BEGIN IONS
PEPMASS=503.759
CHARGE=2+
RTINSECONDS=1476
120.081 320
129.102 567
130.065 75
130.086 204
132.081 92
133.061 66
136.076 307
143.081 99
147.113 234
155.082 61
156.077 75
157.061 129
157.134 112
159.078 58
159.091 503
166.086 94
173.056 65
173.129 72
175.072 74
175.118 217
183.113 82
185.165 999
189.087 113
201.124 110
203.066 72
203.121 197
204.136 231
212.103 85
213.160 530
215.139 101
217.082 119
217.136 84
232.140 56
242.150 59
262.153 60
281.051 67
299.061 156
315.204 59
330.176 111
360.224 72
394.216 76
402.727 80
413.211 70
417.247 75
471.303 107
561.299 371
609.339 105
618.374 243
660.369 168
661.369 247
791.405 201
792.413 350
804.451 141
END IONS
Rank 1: SDWFRPAK
Chance of being right: 99%
Modifications: none | Chemical formula: C47H67N13O12 | Monoisotopic mass: 1005.5032 Da | Share of listed intensity explained: 31% | Backbone bonds with an ion: 5 of 7 | Taxon: Mus musculus | Observed mass: 1005.503 Da | Termini: one end was not made by the enzyme | Stretches of unproven order: S1-D2, P6-A7
What each peak is: y1 (147.113), y3 (315.204), y4 (471.303), y5 (618.374), y6 (804.451), y6(2+) (402.727), b2 (203.066), y1-18 (129.102), y1-17 (130.086), y2-17 (201.124), y6-17(2+) (394.216), a2 (175.072), Imm-F (120.081), Imm-W (159.091)

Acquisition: The sample is from Mus musculus. The study examines how loss of complex I subunit NDUFS4, in a mouse model of Leigh syndrome, affects complex I structure, assembly and function. This dataset gives label-free relative quantification of proteins in kidney mitochondrial membranes from wild-type and ndufs4 knockout littermates, with repeated injections of one sample per genotype. Recorded for this sample: material: kidney mitochondrial membranes; genotype: wild type; health: healthy; time: age 4-5 weeks. Digestion of the proteins employed trypsin. Mass spectrometer: Q Exactive HF. Fragmentation method: HCD.